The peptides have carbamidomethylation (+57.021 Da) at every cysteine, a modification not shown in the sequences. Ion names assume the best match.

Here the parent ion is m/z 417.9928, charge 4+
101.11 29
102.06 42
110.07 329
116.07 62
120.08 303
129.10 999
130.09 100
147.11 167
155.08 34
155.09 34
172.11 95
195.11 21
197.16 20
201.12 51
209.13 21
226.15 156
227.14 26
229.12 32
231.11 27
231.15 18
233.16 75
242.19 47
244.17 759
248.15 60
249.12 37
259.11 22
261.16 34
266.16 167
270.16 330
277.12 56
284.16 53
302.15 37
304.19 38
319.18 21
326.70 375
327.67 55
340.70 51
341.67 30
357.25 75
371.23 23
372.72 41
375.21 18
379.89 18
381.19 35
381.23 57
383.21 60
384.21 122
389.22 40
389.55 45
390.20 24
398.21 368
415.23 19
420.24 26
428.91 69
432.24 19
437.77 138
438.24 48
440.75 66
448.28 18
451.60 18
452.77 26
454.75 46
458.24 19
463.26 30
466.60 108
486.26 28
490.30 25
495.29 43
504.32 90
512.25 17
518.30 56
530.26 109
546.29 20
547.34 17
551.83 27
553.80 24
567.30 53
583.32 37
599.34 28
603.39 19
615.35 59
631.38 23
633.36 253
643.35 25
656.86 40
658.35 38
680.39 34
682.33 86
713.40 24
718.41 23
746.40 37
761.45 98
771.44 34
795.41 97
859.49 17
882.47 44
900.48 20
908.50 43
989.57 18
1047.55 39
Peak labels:
129.10	y1-18
244.17	y2
398.21	b7^2
110.07	H immonium
120.08	F immonium
633.36	y5
147.11	y1
266.16	b2
226.15	y2-18
437.77	y7^2
530.26	internal PGFLD
130.09	y1-17
761.45	y6
795.41	b7
504.32	y4
357.25	y3
233.16	internal FL-28
248.15	b2-18
615.35	y5-18
381.23	y6^2
277.12	internal EF
518.30	internal LKEF
284.16	b5^2
567.30	b5
340.70	b6^2
201.12	internal LD-28
438.24	b11^3
242.19	internal LK
454.75	b8^2
389.55	b10^3 isotope
908.50	b8
495.29	y8^2
102.06	E immonium
372.72	y6-17^2
389.22	b10^3
656.86	b11^2
583.32	b10^2
302.15	internal PGF
249.12	internal EF-28
261.16	internal FL
680.39	b6
155.08	internal PG
229.12	internal LD
101.11	K immonium
486.26	internal DLKE
551.83	y9^2
420.24	b4
227.14	y2-17
643.35	internal PGFLDL
390.20	internal EFL
713.40	b12^2
371.23	internal LKE
259.11	internal EF-18
415.23	internal PGFL
989.57	y8
Rank 1: HKPGFLDLKEFLPK [confident]
Modified residues: none
Calculated monoisotopic mass: 1667.9399 Da
Mass error: +1.3 ppm
Intensity explained: 72%
Cleavages seen: 11 of 13
Protein: Talin-2 (TLN2, Q9Y4G6)
Taxon: Homo sapiens
Observed mass: 1667.942 Da

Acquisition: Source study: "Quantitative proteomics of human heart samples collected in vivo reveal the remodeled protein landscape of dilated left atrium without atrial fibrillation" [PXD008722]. The sample was prepared from Homo sapiens. Sample details: material: right atrium biopsy; clinical group: mitral valve regurgitation; fraction: 6. Proteins were subjected to digestion with trypsin. Fragment spectra were generated by HCD and measured on Q Exactive.